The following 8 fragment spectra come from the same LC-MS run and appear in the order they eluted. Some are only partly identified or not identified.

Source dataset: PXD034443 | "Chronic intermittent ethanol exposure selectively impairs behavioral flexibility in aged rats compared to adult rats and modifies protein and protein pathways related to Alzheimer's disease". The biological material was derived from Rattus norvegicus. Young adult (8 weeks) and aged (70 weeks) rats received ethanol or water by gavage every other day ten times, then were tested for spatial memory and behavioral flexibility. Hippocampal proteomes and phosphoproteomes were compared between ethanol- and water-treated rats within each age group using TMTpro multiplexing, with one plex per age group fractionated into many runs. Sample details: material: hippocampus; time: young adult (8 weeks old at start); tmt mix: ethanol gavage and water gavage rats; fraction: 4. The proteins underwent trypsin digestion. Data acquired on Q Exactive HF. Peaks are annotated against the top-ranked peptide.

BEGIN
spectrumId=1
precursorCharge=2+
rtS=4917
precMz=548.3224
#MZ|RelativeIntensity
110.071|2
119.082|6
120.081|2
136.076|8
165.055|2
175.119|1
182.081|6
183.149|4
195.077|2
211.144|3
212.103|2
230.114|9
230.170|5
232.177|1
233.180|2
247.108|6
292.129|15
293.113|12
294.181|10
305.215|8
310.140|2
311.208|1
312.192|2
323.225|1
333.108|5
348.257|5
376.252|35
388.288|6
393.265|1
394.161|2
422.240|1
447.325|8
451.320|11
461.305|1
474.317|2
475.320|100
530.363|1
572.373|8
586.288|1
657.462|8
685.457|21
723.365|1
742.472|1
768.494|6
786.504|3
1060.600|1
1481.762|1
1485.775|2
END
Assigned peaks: 182.081 = y1 +Y, 310.140 = y2 +Q, 376.252 = b1 +(tmtpro)-A, 475.320 = b2 +V, 572.373 = b3 +P, 685.457 = b4 +L, 786.504 = b5 +T, 292.129 = y2-H2O, 293.113 = y2-NH3, 394.161 = y3-NH3, 768.494 = b5-H2O, 348.257 = a1, 447.325 = a2, 657.462 = a4, 183.149 = internal PL-CO, 211.144 = internal PL, 212.103 = internal TQ-H2O, 230.114 = internal TQ, 294.181 = internal PLT-H2O, 312.192 = internal PLT, 136.076 = imm Y, 305.215 = tag ion
Suggested sequence: (tmtpro)-AVPLTQY [0.99]
Modified residues: a TMTpro tag on the N-terminus
Elemental formula: C45[13C]7H83N9[15N]2O14
Mass error: +0.5 ppm
Protein match: MAP6 domain containing 1 (Map6d1, A0ABK0L8G5)
Position in protein: 63-69
Taxon: Rattus norvegicus
Measured neutral mass: 1094.630 Da

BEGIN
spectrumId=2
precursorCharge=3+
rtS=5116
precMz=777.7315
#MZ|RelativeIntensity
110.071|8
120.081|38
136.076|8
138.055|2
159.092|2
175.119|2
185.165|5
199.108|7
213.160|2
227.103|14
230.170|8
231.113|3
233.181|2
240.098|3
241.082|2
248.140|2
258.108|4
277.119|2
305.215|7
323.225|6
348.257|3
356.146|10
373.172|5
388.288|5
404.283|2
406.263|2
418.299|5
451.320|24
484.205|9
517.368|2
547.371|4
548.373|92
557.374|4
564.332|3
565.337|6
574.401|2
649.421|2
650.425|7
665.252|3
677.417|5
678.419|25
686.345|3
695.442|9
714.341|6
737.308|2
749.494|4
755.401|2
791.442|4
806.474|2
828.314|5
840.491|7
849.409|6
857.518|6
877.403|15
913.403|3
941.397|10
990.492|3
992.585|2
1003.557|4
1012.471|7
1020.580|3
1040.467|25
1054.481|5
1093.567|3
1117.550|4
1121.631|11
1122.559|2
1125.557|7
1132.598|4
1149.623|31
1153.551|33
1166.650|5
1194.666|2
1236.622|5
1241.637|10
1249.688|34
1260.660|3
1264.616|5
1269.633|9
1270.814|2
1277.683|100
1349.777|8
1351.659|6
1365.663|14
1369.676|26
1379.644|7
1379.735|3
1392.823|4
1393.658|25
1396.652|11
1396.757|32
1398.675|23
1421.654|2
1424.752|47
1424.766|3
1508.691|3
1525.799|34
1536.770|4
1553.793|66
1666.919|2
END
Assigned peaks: 451.320 = y1 +K(tmtpro), 548.373 = y2 +P, 695.442 = y3 +F, 213.160 = b2 +VL, 714.341 = b6, 877.403 = b7 +Y, 1040.467 = b8 +Y, 1153.551 = b9 +L, 1379.644 = b11 +PE, 1508.691 = b12 +E, 678.419 = y3-NH3, 806.474 = y4-NH3, 185.165 = a2, 686.345 = a6, 849.409 = a7, 1012.471 = a8, 1125.557 = a9, 1351.659 = a11, 356.146 = internal PEE, 484.205 = internal PEEQ, 110.071 = imm H, 120.081 = imm F, 136.076 = imm Y, 305.215 = tag ion
Suggested sequence: VLGFC(cam)HYYLPEEQFPK(tmtpro) [0.99]
Modified residues: carbamidomethylation on C5 and a TMTpro tag on K16
Elemental formula: C105[13C]7H160N22[15N]2O28S
Mass error: -0.1 ppm
Protein match: Sodium/potassium-transporting ATPase subunit alpha-3 (Atp1a3, P06687)
Position in protein: 542-557
Taxon: Rattus norvegicus
Measured neutral mass: 2330.173 Da

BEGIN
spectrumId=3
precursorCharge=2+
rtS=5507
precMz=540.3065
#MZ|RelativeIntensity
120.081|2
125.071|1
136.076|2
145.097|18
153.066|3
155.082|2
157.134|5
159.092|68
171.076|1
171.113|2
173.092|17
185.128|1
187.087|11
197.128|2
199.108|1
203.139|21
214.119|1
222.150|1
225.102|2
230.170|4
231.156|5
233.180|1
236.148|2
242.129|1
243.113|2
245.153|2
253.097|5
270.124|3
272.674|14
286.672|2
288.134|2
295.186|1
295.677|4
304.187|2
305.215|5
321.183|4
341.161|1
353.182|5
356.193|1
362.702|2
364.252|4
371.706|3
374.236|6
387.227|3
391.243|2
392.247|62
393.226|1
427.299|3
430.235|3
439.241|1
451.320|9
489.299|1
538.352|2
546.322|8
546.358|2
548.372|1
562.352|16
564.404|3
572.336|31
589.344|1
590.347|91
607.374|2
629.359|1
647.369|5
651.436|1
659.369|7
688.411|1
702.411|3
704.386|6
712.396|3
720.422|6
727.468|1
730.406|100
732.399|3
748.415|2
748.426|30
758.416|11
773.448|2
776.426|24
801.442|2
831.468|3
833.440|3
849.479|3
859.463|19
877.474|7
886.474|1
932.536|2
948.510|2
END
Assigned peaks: 203.139 = y2 +AL, 304.187 = y3 +T, 392.247 = b1 +(tmtpro)-S, 489.299 = b2 +P, 590.347 = b3 +T, 776.426 = b4 +W, 877.474 = b5 +T, 948.510 = b6 +A, 185.128 = y2-H2O, 572.336 = b3-H2O, 758.416 = b4-H2O, 859.463 = b5-H2O, 364.252 = a1, 562.352 = a3, 748.426 = a4, 849.479 = a5, 145.097 = internal TA-CO, 155.082 = internal TA-H2O, 171.113 = internal PT-CO, 173.092 = internal TA, 199.108 = internal PT, 270.124 = internal TW-H2O, 288.134 = internal TW, 159.092 = imm W, 305.215 = tag ion
Suggested sequence: (tmtpro)-SPTWTAL [0.98]
Modified residues: a TMTpro tag on the N-terminus
Elemental formula: C44[13C]7H79N9[15N]2O14
Mass error: +0.1 ppm
Protein match: Sodium/potassium-transporting ATPase subunit alpha-2 (Atp1a2, P06686)
Position in protein: 413-419
Taxon: Rattus norvegicus
Measured neutral mass: 1078.598 Da

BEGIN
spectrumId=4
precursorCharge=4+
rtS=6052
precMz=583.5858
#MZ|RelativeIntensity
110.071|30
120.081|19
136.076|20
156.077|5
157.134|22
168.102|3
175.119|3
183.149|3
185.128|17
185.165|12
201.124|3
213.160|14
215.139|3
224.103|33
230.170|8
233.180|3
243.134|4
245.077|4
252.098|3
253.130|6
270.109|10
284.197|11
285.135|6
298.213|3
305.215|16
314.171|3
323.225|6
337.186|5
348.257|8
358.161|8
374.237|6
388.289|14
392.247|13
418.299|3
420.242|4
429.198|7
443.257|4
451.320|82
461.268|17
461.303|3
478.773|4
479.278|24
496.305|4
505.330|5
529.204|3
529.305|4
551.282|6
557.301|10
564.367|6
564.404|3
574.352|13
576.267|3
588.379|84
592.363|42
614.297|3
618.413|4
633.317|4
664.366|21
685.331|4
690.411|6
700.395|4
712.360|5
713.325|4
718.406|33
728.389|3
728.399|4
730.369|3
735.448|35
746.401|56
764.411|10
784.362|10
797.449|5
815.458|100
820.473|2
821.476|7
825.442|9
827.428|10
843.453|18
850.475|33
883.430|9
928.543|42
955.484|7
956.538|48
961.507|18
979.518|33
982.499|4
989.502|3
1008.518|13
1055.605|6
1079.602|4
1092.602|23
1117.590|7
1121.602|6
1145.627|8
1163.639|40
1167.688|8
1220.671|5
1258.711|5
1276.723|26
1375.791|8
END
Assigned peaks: 451.320 = y1 +K(tmtpro), 588.379 = y2 +H, 735.448 = y3 +F, 850.475 = y4 +D, 979.518 = y5 +E, 1092.602 = y6 +I, 1163.639 = y7 +A, 1276.723 = y8 +L, 1375.791 = y9 +V, 392.247 = b1 +(tmtpro)-S, 479.278 = b2 +S, 592.363 = b3 +L, 746.401 = b5 +D(-h2o)G, 843.453 = b6 +P, 956.538 = b7 +I, 1055.605 = b8 +V, 961.507 = y5-H2O, 1145.627 = y7-H2O, 1258.711 = y8-H2O, 461.268 = b2-H2O, 574.352 = b3-H2O, 728.389 = b5-H2O, 825.442 = b6-H2O, 564.367 = a3, 718.406 = a5, 815.458 = a6, 928.543 = a7, 157.134 = internal LA-CO, 185.128 = internal LA, 185.165 = internal IV-CO, 201.124 = internal SL, 213.160 = internal IV, 215.139 = internal IE-CO, 243.134 = internal IE, 245.077 = internal ED, 252.098 = internal D(-h2o)GP, 284.197 = internal VLA, 285.135 = internal FH, 298.213 = internal LAI, 314.171 = internal AIE, 358.161 = internal IED, 429.198 = internal AIED, 529.204 = internal EDFH, 110.071 = imm H, 120.081 = imm F, 305.215 = tag ion
Suggested sequence: (tmtpro)-SSLD(-h2o)GPIVLAIEDFHK(tmtpro) [0.70] or (tmtpro)-SS(-h2o)LDGPIVLAIEDFHK(tmtpro) [0.15]
The fragments leave the site open.
Protein match: Cytoplasmic FMR1-interacting protein (Cyfip2, A0A0G2JT63)
Position in protein: 606-621
Taxon: Rattus norvegicus
Measured neutral mass: 2330.314 Da

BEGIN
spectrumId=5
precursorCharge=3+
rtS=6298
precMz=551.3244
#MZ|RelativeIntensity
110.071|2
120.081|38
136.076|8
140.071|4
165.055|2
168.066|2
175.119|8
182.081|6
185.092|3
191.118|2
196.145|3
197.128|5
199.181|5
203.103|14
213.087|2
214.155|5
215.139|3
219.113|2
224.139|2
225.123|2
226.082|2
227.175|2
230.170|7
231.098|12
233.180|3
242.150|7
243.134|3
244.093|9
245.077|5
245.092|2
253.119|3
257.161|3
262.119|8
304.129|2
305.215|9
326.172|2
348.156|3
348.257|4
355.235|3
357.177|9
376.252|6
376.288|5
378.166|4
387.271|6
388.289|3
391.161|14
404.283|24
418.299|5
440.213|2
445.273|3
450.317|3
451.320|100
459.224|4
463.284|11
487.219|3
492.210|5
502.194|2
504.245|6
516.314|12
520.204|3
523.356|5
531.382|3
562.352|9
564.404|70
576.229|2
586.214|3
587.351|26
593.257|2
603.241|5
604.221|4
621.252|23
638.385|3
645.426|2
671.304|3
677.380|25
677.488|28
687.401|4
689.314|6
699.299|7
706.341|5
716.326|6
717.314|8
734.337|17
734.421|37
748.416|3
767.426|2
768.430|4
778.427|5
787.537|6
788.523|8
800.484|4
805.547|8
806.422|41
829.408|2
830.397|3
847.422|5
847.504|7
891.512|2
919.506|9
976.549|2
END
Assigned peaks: 451.320 = y1 +K(tmtpro), 564.404 = y2 +L, 677.488 = y3 +L, 805.547 = y4 +Q, 231.098 = b2 +TE, 378.166 = b3 +F, 492.210 = b4 +N, 621.252 = b5 +E, 734.337 = b6 +L, 847.422 = b7 +I, 787.537 = y4-H2O, 788.523 = y4-NH3, 213.087 = b2-H2O, 603.241 = b5-H2O, 604.221 = b5-NH3, 716.326 = b6-H2O, 717.314 = b6-NH3, 829.408 = b7-H2O, 830.397 = b7-NH3, 203.103 = a2, 593.257 = a5, 706.341 = a6, 199.181 = internal LI-CO, 214.155 = internal IQ-CO, 215.139 = internal EL-CO, 225.123 = internal EL-H2O, 226.082 = internal NE-H2O, 227.175 = internal LI, 242.150 = internal IQ, 243.134 = internal EL, 244.093 = internal NE, 262.119 = internal FN, 355.235 = internal LIQ, 357.177 = internal NEL, 391.161 = internal EFN, 504.245 = internal FNEL, 520.204 = internal EFNE, 120.081 = imm F, 305.215 = tag ion
Suggested sequence: TEFNELIQLLK(tmtpro) [0.99]
Modified residues: a TMTpro tag on K11
Elemental formula: C70[13C]7H127N15[15N]2O22
Mass error: -0.2 ppm
Protein match: Tryptophan 5-hydroxylase 2 (Tph2, Q8CGU9)
Position in protein: 112-122
Taxon: Rattus norvegicus
Measured neutral mass: 1650.951 Da

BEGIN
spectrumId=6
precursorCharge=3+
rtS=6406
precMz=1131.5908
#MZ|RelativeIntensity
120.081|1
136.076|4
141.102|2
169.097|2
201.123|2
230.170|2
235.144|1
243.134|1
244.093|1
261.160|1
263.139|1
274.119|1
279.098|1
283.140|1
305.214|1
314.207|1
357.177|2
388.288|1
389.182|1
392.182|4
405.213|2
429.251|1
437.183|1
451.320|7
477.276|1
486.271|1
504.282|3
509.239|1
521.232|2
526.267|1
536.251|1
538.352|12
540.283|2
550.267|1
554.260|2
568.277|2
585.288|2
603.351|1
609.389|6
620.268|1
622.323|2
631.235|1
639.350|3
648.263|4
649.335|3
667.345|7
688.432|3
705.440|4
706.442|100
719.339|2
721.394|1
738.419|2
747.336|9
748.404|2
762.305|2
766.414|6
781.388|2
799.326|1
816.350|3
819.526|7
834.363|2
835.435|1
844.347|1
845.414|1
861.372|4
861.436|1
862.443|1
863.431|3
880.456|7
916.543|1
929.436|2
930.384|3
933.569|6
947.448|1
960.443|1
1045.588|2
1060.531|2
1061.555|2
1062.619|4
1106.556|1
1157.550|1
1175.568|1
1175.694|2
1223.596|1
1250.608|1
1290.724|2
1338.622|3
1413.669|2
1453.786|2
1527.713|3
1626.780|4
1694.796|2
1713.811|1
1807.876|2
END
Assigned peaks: 451.320 = y1 +K(tmtpro), 538.352 = y2 +S, 609.389 = y3 +A, 706.442 = y4 +P, 819.526 = y5 +L, 933.569 = y6 +N, 1062.619 = y7 +E, 1175.694 = y8 +L, 1290.724 = y9 +D, 1453.786 = y10 +Y, 263.139 = b2 +VY, 554.260 = b5 +GSF, 667.345 = b6 +L, 766.414 = b7 +V, 880.456 = b8 +N, 1106.556 = b10 +PE, 1250.608 = b12 +SG, 1413.669 = b13 +Y, 1527.713 = b14 +N, 1626.780 = b15 +V, 1713.811 = b16 +S, 688.432 = y4-H2O, 916.543 = y6-NH3, 1045.588 = y7-NH3, 389.182 = b4-H2O, 536.251 = b5-H2O, 649.335 = b6-H2O, 748.404 = b7-H2O, 862.443 = b8-H2O, 863.431 = b8-NH3, 1175.568 = b11-H2O, 235.144 = a2, 526.267 = a5, 639.350 = a6, 738.419 = a7, 141.102 = internal PA-CO, 169.097 = internal PA, 201.123 = internal SL, 243.134 = internal LE, 244.093 = internal EN, 261.160 = internal FL, 279.098 = internal YD, 314.207 = internal SLL, 357.177 = internal LEN, 392.182 = internal LYD, 405.213 = internal GSFL, 648.263 = internal PESGYN, 120.081 = imm F, 136.076 = imm Y, 305.214 = tag ion
Suggested sequence: VYGSFLVNPESGYNVSLLYDLENLPASK(tmtpro) [0.99]
Modified residues: a TMTpro tag on K28
Elemental formula: C150[13C]7H239N33[15N]2O48
Mass error: -0.2 ppm
Measured neutral mass: 3391.751 Da

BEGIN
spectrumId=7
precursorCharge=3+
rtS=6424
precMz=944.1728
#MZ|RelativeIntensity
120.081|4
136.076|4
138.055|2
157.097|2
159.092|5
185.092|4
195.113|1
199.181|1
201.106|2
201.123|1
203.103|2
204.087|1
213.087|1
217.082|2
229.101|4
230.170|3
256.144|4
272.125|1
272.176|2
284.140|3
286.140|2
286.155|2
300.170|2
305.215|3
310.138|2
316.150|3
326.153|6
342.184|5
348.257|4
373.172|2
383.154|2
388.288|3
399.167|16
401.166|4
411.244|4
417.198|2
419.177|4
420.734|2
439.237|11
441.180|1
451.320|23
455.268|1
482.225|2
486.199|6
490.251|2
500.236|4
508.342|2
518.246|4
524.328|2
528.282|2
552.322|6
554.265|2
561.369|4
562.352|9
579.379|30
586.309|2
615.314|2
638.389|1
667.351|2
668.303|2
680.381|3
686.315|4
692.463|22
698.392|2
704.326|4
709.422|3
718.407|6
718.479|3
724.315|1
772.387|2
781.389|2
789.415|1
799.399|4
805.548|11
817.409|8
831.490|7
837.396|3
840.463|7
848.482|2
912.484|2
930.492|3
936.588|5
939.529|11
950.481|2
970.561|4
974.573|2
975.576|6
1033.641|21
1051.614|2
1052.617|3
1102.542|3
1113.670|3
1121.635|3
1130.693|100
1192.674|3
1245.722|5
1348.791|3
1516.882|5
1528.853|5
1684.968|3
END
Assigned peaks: 451.320 = y1 +K(tmtpro), 579.379 = y2 +Q, 692.463 = y3 +I, 805.548 = y4 +L, 936.588 = y5 +M, 1033.641 = y6 +P, 1130.693 = y7 +P, 1245.722 = y8 +D, 1528.853 = y10 +PW, 203.103 = b2 +TT, 419.177 = b4 +SE, 518.246 = b5 +V, 704.326 = b6 +W, 817.409 = b7 +L, 930.492 = b8 +I, 1102.542 = b10 +DG, 561.369 = y2-H2O, 562.352 = y2-NH3, 1113.670 = y7-NH3, 185.092 = b2-H2O, 272.125 = b3-H2O, 401.166 = b4-H2O, 500.236 = b5-H2O, 686.315 = b6-H2O, 799.399 = b7-H2O, 912.484 = b8-H2O, 490.251 = a5, 789.415 = a7, 195.113 = internal PP, 201.106 = internal PM-CO, 201.123 = internal LS, 213.087 = internal DP, 217.082 = internal SE, 229.101 = internal PM, 256.144 = internal PW-CO, 272.176 = internal WL-CO, 284.140 = internal PW, 286.140 = internal IDG, 286.155 = internal VW, 300.170 = internal WL, 310.138 = internal DPP, 316.150 = internal SEV, 326.153 = internal PPM, 342.184 = internal PML, 373.172 = internal DGLS, 399.167 = internal PWD, 417.198 = internal TSEV, 439.237 = internal PPML, 441.180 = internal DPPM, 455.268 = internal PMLI, 486.199 = internal SPWD, 528.282 = internal EVWL, 552.322 = internal PPMLI, 680.381 = internal PPMLIQ, 724.315 = internal PWDPPM, 159.092 = imm W, 305.215 = tag ion
Suggested sequence: TTSEVWLIDGLSPWDPPMLIQK(tmtpro) [0.99]
Modified residues: a TMTpro tag on K22
Elemental formula: C125[13C]7H205N27[15N]2O37S
Mass error: +0.6 ppm
Protein match: Prolyl endopeptidase-like (Prepl, Q5HZA6)
Position in protein: 272-293
Taxon: Rattus norvegicus
Measured neutral mass: 2829.497 Da

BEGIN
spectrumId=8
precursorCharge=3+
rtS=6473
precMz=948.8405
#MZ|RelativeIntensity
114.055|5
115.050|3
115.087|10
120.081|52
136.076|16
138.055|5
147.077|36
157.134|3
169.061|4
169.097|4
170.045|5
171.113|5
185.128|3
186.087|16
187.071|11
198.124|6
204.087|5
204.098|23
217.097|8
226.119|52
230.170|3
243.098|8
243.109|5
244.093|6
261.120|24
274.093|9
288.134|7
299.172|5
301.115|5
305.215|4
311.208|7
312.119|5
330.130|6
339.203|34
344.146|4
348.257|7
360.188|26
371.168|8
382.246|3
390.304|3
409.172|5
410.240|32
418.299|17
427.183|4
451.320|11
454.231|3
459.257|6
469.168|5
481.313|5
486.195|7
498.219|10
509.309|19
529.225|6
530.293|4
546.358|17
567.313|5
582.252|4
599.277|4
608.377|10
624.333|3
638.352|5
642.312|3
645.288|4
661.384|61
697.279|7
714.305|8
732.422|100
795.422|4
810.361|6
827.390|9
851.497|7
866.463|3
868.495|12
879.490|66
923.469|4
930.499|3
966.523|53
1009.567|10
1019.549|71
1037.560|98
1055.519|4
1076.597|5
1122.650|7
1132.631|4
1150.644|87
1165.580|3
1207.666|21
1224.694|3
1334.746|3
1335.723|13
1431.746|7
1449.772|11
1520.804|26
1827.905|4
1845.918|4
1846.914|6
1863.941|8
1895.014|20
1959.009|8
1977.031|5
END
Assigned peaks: 147.077 = y1 +Q, 204.098 = y2 +G, 261.120 = y3 +G, 360.188 = y4 +V, 459.257 = y5 +V, 530.293 = y6 +A, 868.495 = y9 +PQI, 418.299 = b1 +(tmtpro)-L, 546.358 = b2 +Q, 661.384 = b3 +D, 732.422 = b4 +A, 879.490 = b5 +F, 966.523 = b6 +S, 1037.560 = b7 +A, 1150.644 = b8 +I, 1207.666 = b9 +G, 1335.723 = b10 +Q, 1449.772 = b11 +N, 1520.804 = b12 +A, 1863.941 = b15 +DLD, 1977.031 = b16 +L, 186.087 = y2-H2O, 187.071 = y2-NH3, 243.109 = y3-H2O, 244.093 = y3-NH3, 1019.549 = b7-H2O, 1132.631 = b8-H2O, 1431.746 = b11-H2O, 1845.918 = b15-H2O, 1846.914 = b15-NH3, 1959.009 = b16-H2O, 390.304 = a1, 851.497 = a5, 1009.567 = a7, 1122.650 = a8, 115.050 = internal GG, 157.134 = internal AI-CO, 171.113 = internal IG, 185.128 = internal AI, 198.124 = internal PQ-CO, 226.119 = internal PQ, 299.172 = internal IGQ, 301.115 = internal NAD, 339.203 = internal LPQ, 344.146 = internal DLD, 371.168 = internal GQNA, 410.240 = internal PQIA, 454.231 = internal DLPQ, 509.309 = internal PQIAV, 608.377 = internal PQIAVV, 120.081 = imm F, 305.215 = tag ion
Suggested sequence: (tmtpro)-LQDAFSAIGQNADLDLPQIAVVGGQ [0.99]
Modified residues: a TMTpro tag on the N-terminus
Elemental formula: C119[13C]7H203N31[15N]2O41
Mass error: +0.2 ppm
Protein match: Dynamin-1 (Dnm1, P21575)
Position in protein: 16-40
Taxon: Rattus norvegicus
Measured neutral mass: 2843.500 Da